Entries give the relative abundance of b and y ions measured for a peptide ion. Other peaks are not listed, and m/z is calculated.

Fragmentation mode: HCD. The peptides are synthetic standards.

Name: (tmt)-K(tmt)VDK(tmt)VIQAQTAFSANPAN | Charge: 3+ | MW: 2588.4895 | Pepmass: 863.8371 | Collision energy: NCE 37
|mz|relative abundance %|Annotation|
|:---|:---|:---|
|133.061|12|y1|
|204.098|24|y2|
|301.151|100|y3|
|401.265|9|b3++|
|415.194|7|y4|
|579.894|10|b4++|
|587.428|8|b1|
|629.429|22|b5++|
|685.971|23|b6++|
|750.000|35|b7++|
|785.518|24|b8++|
|801.523|19|b3|
|849.548|38|b9++|
|900.072|30|b10++|
|935.590|32|b11++|
|1009.124|14|b12++|
|1052.640|9|b13++|
|1088.159|4|b14++|
|1145.180|11|b15++|
|1257.850|2|b5|
|1370.934|1|b6|

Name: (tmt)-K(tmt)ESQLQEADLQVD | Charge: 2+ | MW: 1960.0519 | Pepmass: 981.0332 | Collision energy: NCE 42
|mz|relative abundance %|Annotation|
|:---|:---|:---|
|134.045|23|y1|
|233.113|6|y2|
|586.856|100|b6++|
|587.428|20|b1|
|651.377|62|b7++|
|686.895|18|b8++|
|716.471|18|b2|
|744.409|86|b9++|
|800.951|2|b10++|
|803.503|14|b3|
|931.561|35|b4|
|1044.645|17|b5|
|1172.704|9|b6|
|1301.747|5|b7|
|1487.811|3|b9|

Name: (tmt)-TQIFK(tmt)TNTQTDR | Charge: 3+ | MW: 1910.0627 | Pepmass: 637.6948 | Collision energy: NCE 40
|mz|relative abundance %|Annotation|
|:---|:---|:---|
|175.119|100|y1|
|290.146|6|y2|
|331.218|17|b1|
|391.194|4|y3|
|459.276|39|b2|
|519.252|5|y4|
|538.847|16|b5++|
|572.361|18|b3|
|589.371|6|b6++|
|596.828|2|y8++|
|620.300|6|y5|
|646.392|13|b7++|
|670.362|7|y9++|
|696.916|6|b8++|
|719.429|10|b4|
|726.904|4|y10++|
|734.343|6|y6|
|760.945|3|b9++|
|790.933|5|y11++|
|835.390|9|y7|
|868.983|10|b11++|
|1580.859|2|y11|

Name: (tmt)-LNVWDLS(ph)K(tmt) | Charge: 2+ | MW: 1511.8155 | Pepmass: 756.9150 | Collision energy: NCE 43
|mz|relative abundance %|Annotation|
|:---|:---|:---|
|343.254|65|b1|
|376.276|39|y1|
|457.297|100|b2|
|556.366|33|b3|
|742.445|9|b4|
|857.472|34|b5|

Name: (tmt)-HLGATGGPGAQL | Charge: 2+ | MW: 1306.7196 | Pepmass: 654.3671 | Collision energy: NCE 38
|mz|relative abundance %|Annotation|
|:---|:---|:---|
|132.102|5|y1|
|260.160|12|y2|
|367.229|41|b1|
|383.724|12|b6++|
|412.235|85|b7++|
|460.761|18|b8++|
|480.313|19|b2|
|485.272|14|y5|
|489.272|96|b9++|
|524.790|11|b10++|
|537.335|22|b3|
|542.293|4|y6|
|608.372|36|b4|
|709.419|22|b5|
|766.441|29|b6|
|823.462|100|b7|
|977.537|24|b9|
|1048.574|21|b10|

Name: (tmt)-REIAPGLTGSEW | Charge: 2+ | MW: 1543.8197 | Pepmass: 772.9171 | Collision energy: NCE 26
|mz|relative abundance %|Annotation|
|:---|:---|:---|
|205.097|10|y1|
|386.271|3|b1|
|483.800|8|b7++|
|515.314|5|b2|
|534.324|12|b8++|
|562.835|9|b9++|
|579.241|7|y5|
|606.351|22|b10++|
|628.398|10|b3|
|670.872|100|b11++|
|699.435|34|b4|
|749.346|2|y7|
|846.399|33|y8|
|853.509|6|b6|
|917.436|9|y9|
|966.593|16|b7|
|1067.641|12|b8|
|1124.662|11|b9|
|1211.695|12|b10|
|1340.737|18|b11|

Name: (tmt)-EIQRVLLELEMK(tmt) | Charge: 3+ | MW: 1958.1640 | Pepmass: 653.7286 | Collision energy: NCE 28
|mz|relative abundance %|Annotation|
|:---|:---|:---|
|359.213|23|b1|
|376.276|46|y1|
|378.732|31|b4++|
|472.297|15|b2|
|484.808|23|b6++|
|507.316|77|y2|
|541.350|23|b7++|
|605.871|100|b8++|
|636.359|69|y3|
|662.414|38|b9++|
|726.935|85|b10++|
|744.445|8|y10++|
|749.443|69|y4|
|792.455|15|b11++|
|800.987|38|y11++|
|878.485|38|y5|
|991.570|23|y6|
|1104.654|15|y7|
|1203.722|15|y8|
|1210.736|8|b8|
|1452.862|8|b10|

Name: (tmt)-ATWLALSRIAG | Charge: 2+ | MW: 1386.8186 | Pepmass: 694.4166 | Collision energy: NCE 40
|mz|relative abundance %|Annotation|
|:---|:---|:---|
|147.076|7|y2|
|260.160|3|y3|
|301.207|56|b1|
|402.255|40|b2|
|416.262|10|y4|
|503.294|12|y5|
|564.840|24|b8++|
|588.334|56|b3|
|616.378|9|y6|
|687.415|28|y7|
|701.418|59|b4|
|772.456|100|b5|
|800.499|20|y8|
|885.540|18|b6|
|972.572|10|b7|
|986.578|17|y9|
|1087.626|21|y10|